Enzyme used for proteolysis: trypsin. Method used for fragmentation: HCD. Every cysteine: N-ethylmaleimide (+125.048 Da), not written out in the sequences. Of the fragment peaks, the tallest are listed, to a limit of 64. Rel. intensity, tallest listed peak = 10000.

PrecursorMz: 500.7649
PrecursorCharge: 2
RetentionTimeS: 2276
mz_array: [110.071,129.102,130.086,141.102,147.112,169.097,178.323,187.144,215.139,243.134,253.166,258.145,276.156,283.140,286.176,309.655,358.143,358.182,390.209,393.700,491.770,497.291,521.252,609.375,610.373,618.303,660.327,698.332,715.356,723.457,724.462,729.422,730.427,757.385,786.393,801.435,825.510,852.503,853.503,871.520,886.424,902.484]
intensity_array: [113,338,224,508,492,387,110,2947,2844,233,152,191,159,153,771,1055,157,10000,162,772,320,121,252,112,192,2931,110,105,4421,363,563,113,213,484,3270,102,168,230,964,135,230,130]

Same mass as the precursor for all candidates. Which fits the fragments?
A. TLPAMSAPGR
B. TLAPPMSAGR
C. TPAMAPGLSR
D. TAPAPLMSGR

B, TLAPPMSAGR.

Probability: 99%
Marked peaks: {"358.182": "y(7)++", "715.356": "y(7)", "786.393": "y(8)", "187.144": "a(2)", "618.303": "y(6)", "215.139": "b(2)", "309.655": "y(6)++", "393.700": "y(8)++", "286.176": "b(3)", "141.102": "internal AP-CO", "169.097": "internal AP", "521.252": "y(5)", "390.209": "y(4)", "698.332": "y(7)-NH3"}